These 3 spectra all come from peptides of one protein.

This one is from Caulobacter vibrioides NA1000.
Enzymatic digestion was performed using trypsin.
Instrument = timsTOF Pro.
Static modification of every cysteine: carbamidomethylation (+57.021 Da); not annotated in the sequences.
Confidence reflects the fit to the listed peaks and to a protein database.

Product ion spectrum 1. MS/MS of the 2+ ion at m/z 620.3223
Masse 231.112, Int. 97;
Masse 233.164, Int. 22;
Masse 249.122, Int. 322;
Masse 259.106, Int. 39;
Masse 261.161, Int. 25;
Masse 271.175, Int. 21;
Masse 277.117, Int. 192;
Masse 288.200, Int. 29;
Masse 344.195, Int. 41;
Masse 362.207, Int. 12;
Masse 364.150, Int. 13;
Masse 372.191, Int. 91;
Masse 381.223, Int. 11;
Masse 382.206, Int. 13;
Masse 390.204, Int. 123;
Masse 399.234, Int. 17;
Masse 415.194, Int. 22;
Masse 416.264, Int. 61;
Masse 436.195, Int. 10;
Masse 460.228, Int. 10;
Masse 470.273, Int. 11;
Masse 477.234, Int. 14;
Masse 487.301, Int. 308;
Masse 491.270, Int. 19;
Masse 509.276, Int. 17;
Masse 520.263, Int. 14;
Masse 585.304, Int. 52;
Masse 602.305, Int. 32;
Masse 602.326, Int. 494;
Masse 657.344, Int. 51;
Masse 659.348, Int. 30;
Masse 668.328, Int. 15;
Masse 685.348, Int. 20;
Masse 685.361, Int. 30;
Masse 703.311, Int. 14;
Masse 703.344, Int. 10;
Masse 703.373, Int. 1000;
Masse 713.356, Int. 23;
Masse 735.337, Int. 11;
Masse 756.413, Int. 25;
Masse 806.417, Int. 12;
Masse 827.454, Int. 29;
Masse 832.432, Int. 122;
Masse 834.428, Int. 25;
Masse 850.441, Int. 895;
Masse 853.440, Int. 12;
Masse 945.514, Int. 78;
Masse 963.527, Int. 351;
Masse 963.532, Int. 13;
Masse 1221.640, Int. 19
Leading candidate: EFLFTDAQLR 99%
Peaks accounted for:
288.200  y2
416.264  y3
487.301  y4
602.326  y5
703.373  y6
850.441  y7
963.527  y8
277.117  b2
390.204  b3
271.175  y2-NH3
399.234  y3-NH3
470.273  y4-NH3
585.304  y5-NH3
685.361  y6-H2O
832.432  y7-H2O
945.514  y8-H2O
259.106  b2-H2O
372.191  b3-H2O
735.337  b6-H2O
249.122  a2
362.207  a3
233.164  int FL-CO
261.161  int FL
364.150  int FTD
477.234  int LFTD
509.276  int FLFT

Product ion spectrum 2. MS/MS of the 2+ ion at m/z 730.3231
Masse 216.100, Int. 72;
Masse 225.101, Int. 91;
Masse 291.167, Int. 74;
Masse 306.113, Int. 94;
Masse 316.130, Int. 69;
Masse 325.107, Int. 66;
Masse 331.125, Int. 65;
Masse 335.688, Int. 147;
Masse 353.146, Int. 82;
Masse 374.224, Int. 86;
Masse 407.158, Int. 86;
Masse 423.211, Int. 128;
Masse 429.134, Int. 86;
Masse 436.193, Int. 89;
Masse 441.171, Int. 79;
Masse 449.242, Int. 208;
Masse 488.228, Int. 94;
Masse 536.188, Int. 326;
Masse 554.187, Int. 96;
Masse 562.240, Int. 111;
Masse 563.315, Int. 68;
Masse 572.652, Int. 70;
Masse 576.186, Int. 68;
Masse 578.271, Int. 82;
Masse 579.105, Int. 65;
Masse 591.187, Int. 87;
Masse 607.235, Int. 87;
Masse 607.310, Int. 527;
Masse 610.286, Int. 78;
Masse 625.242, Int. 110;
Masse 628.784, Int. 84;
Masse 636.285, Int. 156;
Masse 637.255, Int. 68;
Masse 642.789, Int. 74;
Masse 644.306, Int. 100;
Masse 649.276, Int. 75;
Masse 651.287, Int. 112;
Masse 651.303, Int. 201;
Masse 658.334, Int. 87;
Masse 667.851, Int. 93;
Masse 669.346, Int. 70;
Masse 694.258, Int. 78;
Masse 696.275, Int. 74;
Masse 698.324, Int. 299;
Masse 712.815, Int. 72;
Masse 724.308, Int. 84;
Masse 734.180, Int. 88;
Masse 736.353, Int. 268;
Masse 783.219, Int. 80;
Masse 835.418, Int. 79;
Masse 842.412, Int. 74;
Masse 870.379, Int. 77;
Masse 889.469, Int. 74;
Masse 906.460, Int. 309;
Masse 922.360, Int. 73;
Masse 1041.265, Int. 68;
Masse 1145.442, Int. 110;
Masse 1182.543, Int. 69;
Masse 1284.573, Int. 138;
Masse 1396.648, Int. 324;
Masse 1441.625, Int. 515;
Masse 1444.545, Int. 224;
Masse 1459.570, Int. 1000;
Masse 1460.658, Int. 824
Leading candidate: GTM(ox)TM(ox)AVESAGTSGK 99%
Peaks accounted for:
291.167  y3
449.242  y5
607.310  y7
736.353  y8
835.418  y9
906.460  y10
651.287  y13 2+
306.113  b3
407.158  b4
554.187  b5
625.242  b6
724.308  b7
1284.573  y13-NH3
642.789  y13-NH3 2+
536.188  b5-H2O
607.235  b6-H2O
922.360  b9-H2O
216.100  int SAG

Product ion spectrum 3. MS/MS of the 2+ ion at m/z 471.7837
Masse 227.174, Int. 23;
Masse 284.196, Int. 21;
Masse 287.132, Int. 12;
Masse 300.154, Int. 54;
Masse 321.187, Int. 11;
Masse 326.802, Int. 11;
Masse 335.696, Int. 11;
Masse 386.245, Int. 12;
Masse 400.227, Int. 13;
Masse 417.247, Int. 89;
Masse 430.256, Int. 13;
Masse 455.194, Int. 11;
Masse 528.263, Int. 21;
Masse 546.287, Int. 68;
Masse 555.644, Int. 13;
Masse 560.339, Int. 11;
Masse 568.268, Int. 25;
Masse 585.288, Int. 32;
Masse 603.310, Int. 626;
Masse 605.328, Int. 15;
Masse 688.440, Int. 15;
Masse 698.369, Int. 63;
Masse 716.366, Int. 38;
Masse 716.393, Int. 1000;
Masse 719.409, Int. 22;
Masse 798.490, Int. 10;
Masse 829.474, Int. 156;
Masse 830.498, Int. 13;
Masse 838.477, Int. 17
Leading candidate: LLLGELER 99%
Peaks accounted for:
417.247  y3
546.287  y4
603.310  y5
716.393  y6
829.474  y7
227.174  b2
287.132  y2-NH3
284.196  int LLG
300.154  int LGE

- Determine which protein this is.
  ATP-binding protein Uup (uup, Q45978).

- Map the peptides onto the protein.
  GTMTMAVESAGTSGK (268-282), LLLGELER (329-336), EFLFTDAQLR (392-401).

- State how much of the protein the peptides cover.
  33 of its 608 residues (5%).